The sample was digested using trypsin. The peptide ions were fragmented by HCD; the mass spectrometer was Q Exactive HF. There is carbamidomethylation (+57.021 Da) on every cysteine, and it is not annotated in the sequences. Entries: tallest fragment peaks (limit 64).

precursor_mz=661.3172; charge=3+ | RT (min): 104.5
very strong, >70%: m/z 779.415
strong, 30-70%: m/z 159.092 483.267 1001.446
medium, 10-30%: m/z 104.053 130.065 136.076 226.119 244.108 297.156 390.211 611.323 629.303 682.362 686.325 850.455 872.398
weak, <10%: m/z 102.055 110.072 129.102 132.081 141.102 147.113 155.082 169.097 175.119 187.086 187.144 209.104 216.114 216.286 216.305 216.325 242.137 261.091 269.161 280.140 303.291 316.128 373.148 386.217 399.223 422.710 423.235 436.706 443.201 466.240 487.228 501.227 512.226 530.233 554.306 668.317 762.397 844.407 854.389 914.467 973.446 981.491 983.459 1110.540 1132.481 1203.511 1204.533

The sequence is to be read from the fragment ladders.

The neutral mass calculated from the precursor m/z 661.3172 and charge 3+ is 1980.930 Da.

y series | from C-terminus | start H2O + H+ (19.018):
y1 175.119: +156.101 = R
y? 386.217: +211.098 = tentatively N + P, order unknown
y? 483.267: +97.050 = P
y? 554.306: +71.039 = A
y? 611.323: +57.017 = G
y? 682.362: +71.039 = A
y? 779.415: +97.053 = P
y? 850.455: +71.040 = A
y? 981.491: +131.036 = M
y? 1110.540: +129.049 = E
End of the y ladder to MH+: 871.40 = a gap, not read here

b fragments, read from the N-terminus, starting with one proton (1.007):
b2 209.104: +208.097 = tentatively A + H, order unknown
b3 280.140: +71.036 = A
b4 443.201: +163.061 = Y
b5 530.233: +87.032 = S
b6 629.303: +99.070 = V
b7 686.325: +57.022 = G
b8 872.398: +186.073 = W
b9 1001.446: +129.048 = E
b10 1132.481: +131.035 = M
b11 1203.511: +71.030 = A

That gives [208.097 Da]AYSVGWEMAPAGAP[211.098 Da]R; these steps do not settle the rest.

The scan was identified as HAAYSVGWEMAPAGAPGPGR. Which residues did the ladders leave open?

Gap 208.097 -> HA (208.096)
Gap 211.098 -> GPG (211.096)
The peptide's calculated mass is 1980.926 Da.

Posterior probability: 99%
Peaks accounted for: imm E 102.055, imm M 104.053, imm H 110.072, imm Y 136.076, int AP-CO 141.102, int PG 155.082, imm W 159.092, int AP 169.097, y1 175.119, b2 209.104, int GW-CO 216.114, int PAG 226.119, y5++ 242.137, int GW 244.108, int EM 261.091, b3 280.140, int APAG 297.156, int WE 316.128, int GWE 373.148, y4 386.217, y9++ 390.211, b8++ 436.706, b4 443.201, y5-NH3 466.240, y5 483.267, b9++ 501.227, b5-H2O 512.226, b5 530.233, y6 554.306, y7 611.323, b6 629.303, b7-H2O 668.317, y8 682.362, b7 686.325, y9-NH3 762.397, y9 779.415, a8 844.407, y10 850.455, b8-H2O 854.389, b8 872.398, a9 973.446, y11 981.491, b9 1001.446, y12 1110.540, b10 1132.481, b11 1203.511